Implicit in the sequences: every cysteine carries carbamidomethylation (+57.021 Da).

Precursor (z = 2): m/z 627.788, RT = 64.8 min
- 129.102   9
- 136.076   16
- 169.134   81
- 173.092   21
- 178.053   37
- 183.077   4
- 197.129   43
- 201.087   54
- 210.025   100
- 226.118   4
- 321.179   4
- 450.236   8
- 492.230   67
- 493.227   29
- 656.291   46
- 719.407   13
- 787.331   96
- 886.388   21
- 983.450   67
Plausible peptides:
* EAAPVMYGDSSK	confident
Mods: none
Molecular formula: C53H83N13O20S
Theoretical neutral mass: 1253.5598 Da
Explained intensity: 76%
Bond coverage: 6 of 11
Precursor neutral mass: 1253.561 Da
Labelled peaks:
- 129.102   9 "y1-H2O"
- 136.076   16 "Imm-Y"
- 169.134   81 "int(PV-CO)"
- 173.092   21 "a2"
- 178.053   37 "n/a"
- 183.077   4 "b2-H2O"
- 197.129   43 "int(PV)"
- 201.087   54 "b2"
- 210.025   100 "n/a"
- 226.118   4 "n/a"
- 321.179   4 "y3"
- 450.236   8 "b5-H2O"
- 492.230   67 "y9²⁺"
- 493.227   29 "y5"
- 656.291   46 "y6"
- 719.407   13 "n/a"
- 787.331   96 "y7"
- 886.388   21 "n/a"
- 983.450   67 "y9"

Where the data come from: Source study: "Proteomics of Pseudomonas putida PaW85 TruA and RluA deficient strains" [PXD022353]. Source species: Pseudomonas putida KT2440. Sample conditions: strain: PaW85 (KT2440 isogenic); material: whole cells; genotype: wild type; medium: M9 glucose + casamino acids; time: mid-log phase. The digest was prepared with trypsin. Source instrument: LTQ Orbitrap XL.